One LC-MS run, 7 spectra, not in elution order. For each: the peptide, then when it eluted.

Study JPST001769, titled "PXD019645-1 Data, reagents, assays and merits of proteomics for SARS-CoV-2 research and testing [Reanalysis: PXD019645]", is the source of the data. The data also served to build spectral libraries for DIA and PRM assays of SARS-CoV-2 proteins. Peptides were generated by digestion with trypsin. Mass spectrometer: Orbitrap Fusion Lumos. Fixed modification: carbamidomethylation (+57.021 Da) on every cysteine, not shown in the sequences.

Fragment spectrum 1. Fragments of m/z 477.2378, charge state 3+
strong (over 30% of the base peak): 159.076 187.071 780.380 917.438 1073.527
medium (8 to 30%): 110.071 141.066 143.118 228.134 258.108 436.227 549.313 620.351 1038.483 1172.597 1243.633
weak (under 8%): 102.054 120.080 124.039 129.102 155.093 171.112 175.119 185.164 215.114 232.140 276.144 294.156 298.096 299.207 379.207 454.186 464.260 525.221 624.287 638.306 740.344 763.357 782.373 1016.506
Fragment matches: 175.119: y1 +R; 232.140: y2 +G; 379.207: y3 +F; 436.227: y4 +G; 549.313: y5 +L; 620.351: y6 +A; 780.380: y7 +C; 917.438: y8 +H; 1016.506: y9 +V; 1073.527: y10 +G; 1172.597: y11 +V; 1243.633: y12 +A; 187.071: b2 +GE; 258.108: b3 +A; 215.114: y2-NH3; 763.357: y7-NH3; 159.076: a2; 143.118: int. AV-CO; 171.112: int. AV; 228.134: int. AVG; 294.156: int. GVH; 298.096: int. HC; 454.186: int. GVHC; 102.054: E immonium; 110.071: H immonium; 120.080: F immonium
Peptide call: GEAVGVHCALGFGR, probability 0.99
Retention time: 7.8 min

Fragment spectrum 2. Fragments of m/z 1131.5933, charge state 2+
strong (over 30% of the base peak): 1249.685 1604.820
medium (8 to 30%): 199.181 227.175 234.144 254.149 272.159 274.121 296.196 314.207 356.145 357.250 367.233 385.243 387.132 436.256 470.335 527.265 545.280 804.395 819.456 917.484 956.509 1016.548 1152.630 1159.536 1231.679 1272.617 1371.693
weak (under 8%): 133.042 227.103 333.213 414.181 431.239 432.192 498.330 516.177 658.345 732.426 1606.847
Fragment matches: 234.144: y2 +SK; 333.213: y3 +V; 732.426: y7; 819.456: y8 +S; 956.509: y9 +H; 1152.630: y11 +PV; 1249.685: y12 +P; 1604.820: y15 +PEE; 227.175: b2 +LL; 314.207: b3 +S; 385.243: b4 +A; 498.330: b5 +L; 1231.679: y12-H2O; 296.196: b3-H2O; 367.233: b4-H2O; 199.181: a2; 357.250: a4; 470.335: a5; 227.103: int. PE; 254.149: int. LSA-H2O; 272.159: int. LSA; 274.121: int. LC; 356.145: int. PEE; 387.132: int. CPE; 431.239: int. PPVH; 432.192: int. SALC; 516.177: int. CPEE; 133.042: C(cam) immonium
Peptide call: LLSALCPEEPPVHSSAQIVSK, probability 0.99
Retention time: 10.1 min

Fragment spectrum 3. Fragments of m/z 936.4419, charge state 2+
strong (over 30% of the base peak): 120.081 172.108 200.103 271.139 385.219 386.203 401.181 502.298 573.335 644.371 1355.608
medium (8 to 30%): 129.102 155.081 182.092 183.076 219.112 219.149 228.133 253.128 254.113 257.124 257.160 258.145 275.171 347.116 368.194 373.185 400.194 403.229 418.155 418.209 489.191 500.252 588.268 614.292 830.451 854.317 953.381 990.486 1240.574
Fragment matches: 275.171: y2 +QK; 403.229: y3 +Q; 502.298: y4 +V; 573.335: y5 +A; 644.371: y6 +A; 830.451: y7 +W; 990.486: y8 +C; 1240.574: y10 +SY; 1355.608: y11 +D; 200.103: b2 +QA; 271.139: b3 +A; 418.209: b4 +F; 129.102: y1-H2O; 257.160: y2-H2O; 258.145: y2-NH3; 385.219: y3-H2O; 386.203: y3-NH3; 182.092: b2-H2O; 183.076: b2-NH3; 253.128: b3-H2O; 254.113: b3-NH3; 400.194: b4-H2O; 401.181: b4-NH3; 500.252: b5-NH3; 614.292: b6-H2O; 172.108: a2; 219.112: int. AF; 228.133: int. VQ; 257.124: int. QQ; 347.116: int. CW; 418.155: int. CWA; 489.191: int. CWAA; 120.081: F immonium
Peptide call: QAAFVDSYCWAAVQQK, probability 0.99
Retention time: 11.6 min

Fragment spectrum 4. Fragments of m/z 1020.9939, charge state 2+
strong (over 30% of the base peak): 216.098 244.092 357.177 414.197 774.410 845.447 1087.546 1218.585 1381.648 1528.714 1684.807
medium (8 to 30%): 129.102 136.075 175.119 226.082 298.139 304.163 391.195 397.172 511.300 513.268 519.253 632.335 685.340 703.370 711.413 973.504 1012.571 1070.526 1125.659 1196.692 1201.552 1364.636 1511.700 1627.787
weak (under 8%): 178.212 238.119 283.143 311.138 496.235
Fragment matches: 175.119: y1 +R; 304.163: y2 +E; 391.195: y3 +S; 519.253: y4 +Q; 632.335: y5 +L; 703.370: y6 +A; 774.410: y7 +A; 845.447: y8 +A; 973.504: y9 +Q; 1087.546: y10 +N; 1218.585: y11 +M; 1381.648: y12 +Y; 1528.714: y13 +F; 1627.787: y14 +V; 1684.807: y15 +G; 244.092: b2 +NE; 357.177: b3 +I; 414.197: b4 +G; 513.268: b5 +V; 1070.526: y10-NH3; 1201.552: y11-NH3; 1364.636: y12-NH3; 1511.700: y13-NH3; 226.082: b2-H2O; 397.172: b4-NH3; 496.235: b5-NH3; 216.098: a2; 283.143: int. FY-CO; 311.138: int. FY; 136.075: Y immonium
Peptide call: NEIGVFYMNQAAALQSER, probability 0.99
Retention time: 12.9 min

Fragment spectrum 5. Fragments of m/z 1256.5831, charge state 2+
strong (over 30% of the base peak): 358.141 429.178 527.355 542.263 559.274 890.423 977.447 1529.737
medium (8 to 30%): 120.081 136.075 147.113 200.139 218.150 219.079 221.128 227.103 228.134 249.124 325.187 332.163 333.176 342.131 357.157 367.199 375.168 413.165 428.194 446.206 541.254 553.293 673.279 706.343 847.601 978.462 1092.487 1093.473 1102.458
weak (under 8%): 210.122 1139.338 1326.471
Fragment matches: 147.113: y1 +K; 218.150: y2 +A; 333.176: y3 +D; 559.274: y5 +PE; 706.343: y6 +F; 890.423: y8 +PS; 977.447: y9 +S; 1092.487: y10 +D; 1529.737: y14; 228.134: b2 +QV; 375.168: b3 +M[+15.9949]; 446.206: b4 +A; 541.254: y5-H2O; 210.122: b2-H2O; 357.157: b3-H2O; 358.141: b3-NH3; 428.194: b4-H2O; 429.178: b4-NH3; 542.263: b5-NH3; 200.139: a2; 219.079: int. M[+15.9949]A; 227.103: int. PE; 325.187: int. PNL; 332.163: int. M[+15.9949]AL; 342.131: int. PED; 413.165: int. PEDA; 673.279: int. PSFPED; 120.081: F immonium; 136.075: Y immonium
Peptide call: QVM[+15.9949]ALCTYPNLLDSPSFPEDAK, probability 0.90
Retention time: 14.2 min

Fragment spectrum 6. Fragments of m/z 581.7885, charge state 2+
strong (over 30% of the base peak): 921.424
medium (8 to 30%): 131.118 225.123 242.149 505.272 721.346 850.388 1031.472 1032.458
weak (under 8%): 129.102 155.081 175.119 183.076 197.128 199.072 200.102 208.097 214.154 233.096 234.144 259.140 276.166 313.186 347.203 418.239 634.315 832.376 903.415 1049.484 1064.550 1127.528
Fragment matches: 175.119: y1 +R; 276.166: y2 +T; 347.203: y3 +A; 418.239: y4 +A; 505.272: y5 +S; 634.315: y6 +E; 721.346: y7 +S; 850.388: y8 +E; 921.424: y9 +A; 1049.484: y10 +Q; 242.149: b2 +LQ; 313.186: b3 +A; 259.140: y2-NH3; 832.376: y8-H2O; 903.415: y9-H2O; 1031.472: y10-H2O; 1032.458: y10-NH3; 225.123: b2-NH3; 214.154: a2; 200.102: int. QA
Peptide call: LQAESESAATR, probability 0.99
Retention time: 3.4 min

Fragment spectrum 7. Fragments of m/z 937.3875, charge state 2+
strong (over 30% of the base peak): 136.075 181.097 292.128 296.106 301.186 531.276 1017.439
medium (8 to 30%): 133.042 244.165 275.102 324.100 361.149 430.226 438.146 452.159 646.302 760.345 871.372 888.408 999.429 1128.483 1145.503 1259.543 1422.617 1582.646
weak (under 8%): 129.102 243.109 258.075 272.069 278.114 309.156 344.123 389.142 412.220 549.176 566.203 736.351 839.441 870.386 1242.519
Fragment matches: 244.165: y2 +PK; 301.186: y3 +G; 430.226: y4 +E; 531.276: y5 +T; 646.302: y6 +D; 760.345: y7 +N; 888.408: y8 +Q; 1017.439: y9 +E; 1145.503: y10 +Q; 1259.543: y11 +N; 1422.617: y12 +Y; 1582.646: y13 +C; 292.128: b2 +YQ; 452.159: b3 +C; 129.102: y1-H2O; 412.220: y4-H2O; 870.386: y8-H2O; 871.372: y8-NH3; 999.429: y9-H2O; 1128.483: y10-NH3; 1242.519: y11-NH3; 275.102: b2-NH3; 243.109: int. NQ; 278.114: int. YN; 296.106: int. CY-CO; 324.100: int. CY; 438.146: int. CYN; 566.203: int. QCYN; 133.042: C(cam) immonium; 136.075: Y immonium
Peptide call: YQCYNQEQNDTEGPK, probability 0.99
Retention time: 4.5 min